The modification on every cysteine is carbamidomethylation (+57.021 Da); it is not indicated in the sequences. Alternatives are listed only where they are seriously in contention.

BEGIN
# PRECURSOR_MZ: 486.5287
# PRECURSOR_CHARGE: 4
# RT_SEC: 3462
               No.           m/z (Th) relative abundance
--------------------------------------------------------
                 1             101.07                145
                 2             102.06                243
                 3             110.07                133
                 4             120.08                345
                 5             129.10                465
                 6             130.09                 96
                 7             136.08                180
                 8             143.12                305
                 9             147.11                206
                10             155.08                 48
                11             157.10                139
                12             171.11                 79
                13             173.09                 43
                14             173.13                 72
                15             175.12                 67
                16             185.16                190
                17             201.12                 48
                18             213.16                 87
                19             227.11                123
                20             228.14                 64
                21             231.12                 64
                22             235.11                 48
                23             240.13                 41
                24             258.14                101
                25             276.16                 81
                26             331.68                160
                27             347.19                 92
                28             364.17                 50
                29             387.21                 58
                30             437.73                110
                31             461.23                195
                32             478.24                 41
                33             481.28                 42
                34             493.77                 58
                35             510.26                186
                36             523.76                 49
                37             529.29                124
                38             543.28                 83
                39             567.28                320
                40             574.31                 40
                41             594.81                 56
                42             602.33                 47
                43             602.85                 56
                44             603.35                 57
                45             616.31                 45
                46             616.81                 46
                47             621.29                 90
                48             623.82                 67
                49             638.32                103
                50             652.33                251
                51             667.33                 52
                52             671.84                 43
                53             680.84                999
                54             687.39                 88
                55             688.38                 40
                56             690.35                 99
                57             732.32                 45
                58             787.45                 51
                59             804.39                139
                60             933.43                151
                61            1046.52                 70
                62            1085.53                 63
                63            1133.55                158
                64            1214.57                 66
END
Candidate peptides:
1. IVQFQSKPNTILLPHHA 90%
Elemental formula: C90H143N25O23 | Intensity explained: 18% | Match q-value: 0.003 | Observed mass: 1942.086 Da | Termini: one end was not made by the enzyme | Order not fixed by the main ion series: I1-V2, Q3-I11, H16-A17
Labelled peaks:
| m/z | ion |
|---|---|
| 227.11 | y2 |
| 364.17 | y3 |
| 461.23 | y4 |
| 231.12 | y4 2+ |
| 574.31 | y5 |
| 687.39 | y6 |
| 213.16 | b2 |
| 185.16 | a2 |
| 101.07 | imm Q |
| 110.07 | imm H |
| 120.08 | imm F |

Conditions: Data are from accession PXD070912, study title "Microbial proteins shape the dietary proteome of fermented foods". The sample: material: tempeh; extract: SDS lysate, S-Trap tryptic peptides. The enzyme used for digestion was trypsin. Setup: Orbitrap Exploris 480, HCD.